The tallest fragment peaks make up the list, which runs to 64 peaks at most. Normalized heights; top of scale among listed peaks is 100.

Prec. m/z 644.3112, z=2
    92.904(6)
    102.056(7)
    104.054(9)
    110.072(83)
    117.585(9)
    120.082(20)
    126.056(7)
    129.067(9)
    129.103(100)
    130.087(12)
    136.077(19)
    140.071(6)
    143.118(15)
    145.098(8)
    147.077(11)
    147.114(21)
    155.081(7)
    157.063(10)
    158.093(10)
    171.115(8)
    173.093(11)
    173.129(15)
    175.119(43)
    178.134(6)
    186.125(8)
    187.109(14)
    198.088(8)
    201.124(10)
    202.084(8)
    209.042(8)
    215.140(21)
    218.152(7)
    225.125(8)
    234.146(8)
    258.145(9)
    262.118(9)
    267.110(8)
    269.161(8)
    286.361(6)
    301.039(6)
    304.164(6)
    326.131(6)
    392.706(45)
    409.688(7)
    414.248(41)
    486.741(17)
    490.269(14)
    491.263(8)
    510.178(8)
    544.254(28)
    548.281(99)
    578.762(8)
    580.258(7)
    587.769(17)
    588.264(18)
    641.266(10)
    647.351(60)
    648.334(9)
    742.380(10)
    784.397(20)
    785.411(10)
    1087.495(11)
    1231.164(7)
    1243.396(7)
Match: ISN(deam)GMHVGSSAAR - 99%
PTMs: deamidation on N3
Molecular formula: C51H86N18O19S
Theoretical neutral mass: 1286.6037 Da
Cleavages seen: 8 of 12
Neutral mass: 1286.608 Da
Residues the ladder does not order: G4-M5, S9-A12
Peak labels: imm M = 104.054; imm H = 110.072; y1-17 = 158.093; a2 = 173.129; y1 = 175.119; b2 = 201.124; internal-GMH = 326.131; y8(2+) = 392.706; y10(2+) = 486.741; y5 = 491.263; y11(2+) = 544.254; y6 = 548.281; y12-18(2+) = 578.762; y12(2+) = 587.769; b6 = 641.266; y7 = 647.351; y8 = 784.397; y11 = 1087.495

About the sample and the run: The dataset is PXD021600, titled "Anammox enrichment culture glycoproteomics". Species listed for the study: Candidatus Kuenenia stuttgartensis and Candidatus Brocadia sapporoensis. Conditions of this sample: material: enrichment culture biomass. Protease: trypsin. The mass spectrometer used was Q Exactive, with HCD as the fragmentation method.